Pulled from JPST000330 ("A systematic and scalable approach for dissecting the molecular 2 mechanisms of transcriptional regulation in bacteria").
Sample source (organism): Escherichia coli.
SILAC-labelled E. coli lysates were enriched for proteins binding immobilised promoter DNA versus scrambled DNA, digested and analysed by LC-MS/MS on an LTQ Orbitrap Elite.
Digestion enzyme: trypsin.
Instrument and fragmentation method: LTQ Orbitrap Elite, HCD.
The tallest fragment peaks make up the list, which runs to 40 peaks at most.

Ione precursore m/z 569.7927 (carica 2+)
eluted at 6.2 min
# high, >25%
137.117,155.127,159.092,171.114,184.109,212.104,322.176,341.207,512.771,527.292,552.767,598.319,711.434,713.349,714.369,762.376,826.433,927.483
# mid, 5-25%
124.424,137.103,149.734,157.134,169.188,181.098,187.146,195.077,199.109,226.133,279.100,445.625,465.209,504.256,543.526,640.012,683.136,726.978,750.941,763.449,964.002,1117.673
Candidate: NPTIDAWWK(+8.01)
Assignment confidence: very high
Modifications: a heavy SILAC label on K9
Mass error: +0.9 ppm
Bond coverage: 8 of 8
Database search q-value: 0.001
Source protein: Enterobactin synthase component B (entB, P0ADI5)
Protein positions: 270-278
Taxon: Escherichia coli
Residues whose order the peaks leave open: none
Fragment matches:
155.127: y1 +K(+8.01)
341.207: y2 +W
527.292: y3 +W
598.319: y4 +A
713.349: y5 +D
826.433: y6 +I
927.483: y7 +T
512.771: y8++ +P
212.104: b2 +NP
137.117: y1-H2O
504.256: y8-NH3++
195.077: b2-NH3
184.109: a2
171.114: int. PT-CO
181.098: int. PT-H2O
199.109: int. PT
159.092: imm(W)